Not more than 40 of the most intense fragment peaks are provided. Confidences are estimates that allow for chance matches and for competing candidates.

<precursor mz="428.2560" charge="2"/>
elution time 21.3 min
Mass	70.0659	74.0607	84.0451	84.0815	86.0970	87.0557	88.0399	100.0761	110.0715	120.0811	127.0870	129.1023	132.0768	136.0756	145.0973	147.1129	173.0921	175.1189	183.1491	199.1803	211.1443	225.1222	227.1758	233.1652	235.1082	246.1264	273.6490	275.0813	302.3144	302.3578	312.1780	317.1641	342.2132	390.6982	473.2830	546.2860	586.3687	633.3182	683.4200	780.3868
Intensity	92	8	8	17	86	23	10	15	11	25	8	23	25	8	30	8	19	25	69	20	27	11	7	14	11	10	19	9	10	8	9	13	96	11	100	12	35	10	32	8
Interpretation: ATPLGAVAR [0.99]
Elemental formula: C37H66N12O11 | Calculated monoisotopic mass: 854.4974 Da | Intensity explained: 63% | Bonds covered: 4 of 8
Peak identities: 70.0659 -> P immonium, 74.0607 -> T immonium, 86.0970 -> L/I immonium, 145.0973 -> a2, 173.0921 -> b2, 175.1189 -> y1, 183.1491 -> int. PL-28, 211.1443 -> int. PL, 342.2132 -> y7^2, 473.2830 -> y5, 586.3687 -> y6, 683.4200 -> y7

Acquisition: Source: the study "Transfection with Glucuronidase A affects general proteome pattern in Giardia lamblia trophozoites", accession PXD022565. The sample comes from Giardia duodenalis assemblage B. Recorded for this sample: strain: WBC6; material: trophozoites; genotype: wild type (untransfected); medium: modified TYI-S-33. Enzyme: trypsin. Instrument: Q Exactive HF; fragmentation: HCD.